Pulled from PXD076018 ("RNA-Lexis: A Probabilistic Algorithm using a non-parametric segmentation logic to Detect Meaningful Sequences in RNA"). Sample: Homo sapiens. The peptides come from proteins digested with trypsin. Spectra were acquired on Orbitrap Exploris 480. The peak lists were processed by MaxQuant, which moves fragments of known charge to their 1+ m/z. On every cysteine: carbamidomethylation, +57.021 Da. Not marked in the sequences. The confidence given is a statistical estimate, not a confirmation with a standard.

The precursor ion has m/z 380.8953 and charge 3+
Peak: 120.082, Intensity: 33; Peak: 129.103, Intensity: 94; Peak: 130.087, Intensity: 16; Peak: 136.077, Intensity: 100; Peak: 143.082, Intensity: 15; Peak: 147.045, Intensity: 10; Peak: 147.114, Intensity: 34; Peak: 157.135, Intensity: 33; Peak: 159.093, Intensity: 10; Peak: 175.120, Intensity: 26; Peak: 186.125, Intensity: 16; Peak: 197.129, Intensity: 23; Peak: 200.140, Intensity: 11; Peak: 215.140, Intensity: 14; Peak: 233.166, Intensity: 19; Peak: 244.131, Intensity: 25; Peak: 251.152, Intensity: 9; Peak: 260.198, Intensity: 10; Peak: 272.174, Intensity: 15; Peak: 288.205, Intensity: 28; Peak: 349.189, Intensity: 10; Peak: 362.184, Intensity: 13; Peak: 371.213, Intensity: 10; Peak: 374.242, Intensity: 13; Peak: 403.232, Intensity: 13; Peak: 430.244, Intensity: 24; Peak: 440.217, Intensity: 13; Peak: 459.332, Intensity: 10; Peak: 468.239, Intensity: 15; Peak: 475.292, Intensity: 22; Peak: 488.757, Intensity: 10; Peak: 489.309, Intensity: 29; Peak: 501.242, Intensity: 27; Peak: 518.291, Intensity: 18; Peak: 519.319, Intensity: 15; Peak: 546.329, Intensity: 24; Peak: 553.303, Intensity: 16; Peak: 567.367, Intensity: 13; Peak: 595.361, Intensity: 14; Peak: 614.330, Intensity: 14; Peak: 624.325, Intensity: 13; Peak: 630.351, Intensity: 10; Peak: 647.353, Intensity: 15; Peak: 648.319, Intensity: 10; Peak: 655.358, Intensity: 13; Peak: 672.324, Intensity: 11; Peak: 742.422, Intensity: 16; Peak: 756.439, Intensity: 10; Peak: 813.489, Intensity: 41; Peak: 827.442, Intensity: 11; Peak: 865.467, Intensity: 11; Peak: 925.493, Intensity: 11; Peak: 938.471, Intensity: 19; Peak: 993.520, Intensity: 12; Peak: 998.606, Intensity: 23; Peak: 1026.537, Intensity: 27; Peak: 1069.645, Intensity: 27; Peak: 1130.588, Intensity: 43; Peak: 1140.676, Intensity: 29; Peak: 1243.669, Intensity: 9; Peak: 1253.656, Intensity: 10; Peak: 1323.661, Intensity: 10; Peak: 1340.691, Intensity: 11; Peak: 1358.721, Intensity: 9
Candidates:
  AAGKGPLATGGIK: confident
Modified residues: none | Chemical formula: C50H89N15O15 | Calculated monoisotopic mass: 1139.6663 Da | Mass error: -1.9 ppm | Explained intensity: 30% | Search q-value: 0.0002 | Protein match: Translation machinery-associated protein 7 (TMA7, Q9Y2S6) | Residues: 47-59 | Protein's organism: Homo sapiens | Observed mass: 1139.664 Da
Fragment matches:
- 147.114: y1 +K
- 260.198: y2 +I
- 374.242: y4 +GG
- 475.292: y5 +T
- 546.329: y6 +A
- 813.489: y9 +GPL
- 998.606: y11 +GK
- 1069.645: y12 +A
- 143.082: b2 +AA
- 595.361: b7
- 129.103: y1-H2O
- 130.087: y1-NH3
- 567.367: a7
- 1140.676: prec